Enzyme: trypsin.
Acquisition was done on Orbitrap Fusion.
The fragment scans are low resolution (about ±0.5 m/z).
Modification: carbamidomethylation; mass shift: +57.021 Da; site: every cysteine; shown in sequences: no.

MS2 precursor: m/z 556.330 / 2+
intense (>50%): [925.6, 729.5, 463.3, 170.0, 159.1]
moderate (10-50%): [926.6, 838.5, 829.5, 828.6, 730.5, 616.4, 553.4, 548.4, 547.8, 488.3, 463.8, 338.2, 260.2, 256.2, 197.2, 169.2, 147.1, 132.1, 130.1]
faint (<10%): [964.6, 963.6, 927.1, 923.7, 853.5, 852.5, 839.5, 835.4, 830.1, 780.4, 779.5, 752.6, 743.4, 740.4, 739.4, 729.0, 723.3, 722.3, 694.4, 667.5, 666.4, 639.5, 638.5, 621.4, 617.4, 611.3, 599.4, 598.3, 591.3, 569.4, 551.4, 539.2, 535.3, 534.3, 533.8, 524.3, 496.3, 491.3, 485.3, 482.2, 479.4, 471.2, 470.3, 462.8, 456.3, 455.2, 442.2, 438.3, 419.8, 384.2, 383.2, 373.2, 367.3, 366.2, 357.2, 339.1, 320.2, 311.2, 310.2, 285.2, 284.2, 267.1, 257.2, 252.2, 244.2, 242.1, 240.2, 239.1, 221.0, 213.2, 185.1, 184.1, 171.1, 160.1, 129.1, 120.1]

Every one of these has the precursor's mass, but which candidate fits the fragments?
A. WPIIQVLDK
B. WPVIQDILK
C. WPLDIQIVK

Choice B, WPVIQDILK. b and y ions matched to peaks: 6 for A, 15 for B and 6 for C.

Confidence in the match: very strong, 99%
Ion assignments:
- y1, 147.1
- y2, 260.2
- y3, 373.2
- y4, 488.3
- y5, 616.4
- y6, 729.5
- y7, 828.6
- y8, 925.6
- y8++, 463.3
- b2, 284.2
- b3, 383.2
- b4, 496.3
- b6, 739.4
- b7, 852.5
- y1-H2O, 129.1
- y1-NH3, 130.1
- y4-H2O, 470.3
- y5-NH3, 599.4
- b3-NH3, 366.2
- b6-NH3, 722.3
- b7-NH3, 835.4
- a2, 256.2
- b3-NH3 isotope, 367.3
- y5 isotope, 617.4
- b6-NH3 isotope, 723.3
- y6 isotope, 730.5
- b6 isotope, 740.4
- y7 isotope, 829.5
- b7 isotope, 853.5
- y8 isotope, 926.6